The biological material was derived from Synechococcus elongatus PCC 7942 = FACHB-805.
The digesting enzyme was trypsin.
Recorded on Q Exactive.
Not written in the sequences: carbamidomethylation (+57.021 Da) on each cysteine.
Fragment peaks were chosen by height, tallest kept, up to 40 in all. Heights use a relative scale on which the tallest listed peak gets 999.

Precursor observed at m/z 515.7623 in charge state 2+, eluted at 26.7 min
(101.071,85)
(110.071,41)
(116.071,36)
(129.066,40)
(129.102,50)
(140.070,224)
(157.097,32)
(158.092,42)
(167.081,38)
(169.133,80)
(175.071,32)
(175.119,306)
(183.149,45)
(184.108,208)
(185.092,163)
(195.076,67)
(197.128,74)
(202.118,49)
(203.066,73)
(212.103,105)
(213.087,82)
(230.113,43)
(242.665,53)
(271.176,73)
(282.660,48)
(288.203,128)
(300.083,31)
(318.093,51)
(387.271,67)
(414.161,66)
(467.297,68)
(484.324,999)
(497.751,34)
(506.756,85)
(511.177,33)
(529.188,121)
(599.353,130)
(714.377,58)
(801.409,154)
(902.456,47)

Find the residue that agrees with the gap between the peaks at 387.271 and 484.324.
Measured gap 97.053 versus residue mass 97.053: a match to proline (P).

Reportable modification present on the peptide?
None.

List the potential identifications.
{"QTSDDPVLR": "99%"}

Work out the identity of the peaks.
a1 101.071; y1-17 158.092; internal PV-28 169.133; internal SD-28 175.071; y1 175.119; internal PV 197.128; a2 202.118; internal SD 203.066; b2-18 212.103; b2-17 213.087; b2 230.113; y4^2 242.665; y2-17 271.176; y2 288.203; internal SDD-18 300.083; internal SDD 318.093; y3 387.271; b4-18 414.161; y4-17 467.297; y4 484.324; parent-18^2 506.756; b5-18 529.188; y5 599.353; y6 714.377; y7 801.409; y8 902.456

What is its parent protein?
Uncharacterized protein (Synpcc7942_2593, Q31JZ6), residues 122 to 130; the same sequence is also encoded elsewhere (other genes: 1).